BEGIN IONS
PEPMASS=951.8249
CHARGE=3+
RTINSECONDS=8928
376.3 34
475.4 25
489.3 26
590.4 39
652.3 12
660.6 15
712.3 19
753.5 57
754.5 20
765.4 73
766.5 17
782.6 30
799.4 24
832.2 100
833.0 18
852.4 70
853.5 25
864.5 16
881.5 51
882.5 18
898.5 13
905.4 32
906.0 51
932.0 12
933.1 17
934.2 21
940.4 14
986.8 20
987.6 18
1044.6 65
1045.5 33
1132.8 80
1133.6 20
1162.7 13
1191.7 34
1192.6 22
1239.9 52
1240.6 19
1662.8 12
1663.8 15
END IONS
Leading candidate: [TMT6plex]-STAYLSPQELEDVFYQYDVK[TMT6plex] (99%)
Formula: C126[13C]8H199N25[15N]2O41; Monoisotopic mass: 2852.4526 Da; Explained intensity: 79%; Bonds covered: 13 of 19; Taxon: Homo sapiens; Observed mass: 2852.453 Da
Peak assignments: b13++ = 832.2 | b17++ = 1132.8 | b5 = 765.4 | b6 = 852.4 | y6 = 1044.6 | y4 = 753.5 | b19++ = 1239.9 | y5 = 881.5 | y3 = 590.4 | y1 = 376.3 | y7 = 1191.7 | y6 isotope = 1045.5 | b14++ = 905.4 | b12++ = 782.6 | b3 = 489.3 | y2 = 475.4 | b6 isotope = 853.5 | y7 isotope = 1192.6 | y4 isotope = 754.5 | b15++ = 986.8 | y5 isotope = 882.5 | b5 isotope = 766.5 | y5-NH3 = 864.5 | b13 isotope = 1663.8 | b10++ = 660.6 | b13 = 1662.8 | b4 = 652.3

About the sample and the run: The sample under study is from Homo sapiens. Recorded for this sample: fraction: 5. The proteins had been digested by trypsin. Fragmentation: CID; instrument: Orbitrap Fusion Lumos. Fragments were measured at unit resolution, so match them within 0.5 m/z.